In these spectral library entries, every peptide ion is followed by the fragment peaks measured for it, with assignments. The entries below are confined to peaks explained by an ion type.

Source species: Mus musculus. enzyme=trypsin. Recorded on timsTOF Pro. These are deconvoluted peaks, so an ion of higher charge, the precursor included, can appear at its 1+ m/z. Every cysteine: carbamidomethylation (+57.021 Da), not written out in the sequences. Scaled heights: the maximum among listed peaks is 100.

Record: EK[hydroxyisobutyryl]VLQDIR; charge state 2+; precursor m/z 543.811
288.203 8 y2
326.172 21 b2-H2O
344.183 6 b2
403.232 10 y3
425.240 21 b3-H2O
443.249 6 b3
531.289 25 y4
538.321 8 b4-H2O
556.335 4 b4
627.345 2 y5-NH3
644.373 55 y5
726.410 3 y6-NH3
743.441 100 y6
781.411 3 b6-H2O
799.423 6 b6
957.571 3 y7
Est. probability: 90%

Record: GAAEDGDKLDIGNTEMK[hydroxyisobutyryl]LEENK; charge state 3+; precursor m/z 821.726
390.195 2 y3
519.241 4 y4
604.297 1 y9^2+
632.326 6 y5
795.375 1 y13-NH3^2+
846.462 3 y6
972.437 3 b10
972.964 4 b18^2+
977.497 4 y7
1085.512 1 b11
1106.547 1 y8
1142.535 2 b12
1256.582 3 b13
1321.625 1 y10
1340.608 1 b14-NH3
1357.623 6 b14
1378.656 2 y11
1486.661 6 b15
1617.710 1 b16
1831.839 5 b17
2073.966 3 b19
2203.020 3 b20
2264.056 2 y19
2317.047 3 b21
2335.085 1 y20
2463.168 100 precursor
Est. probability: 90%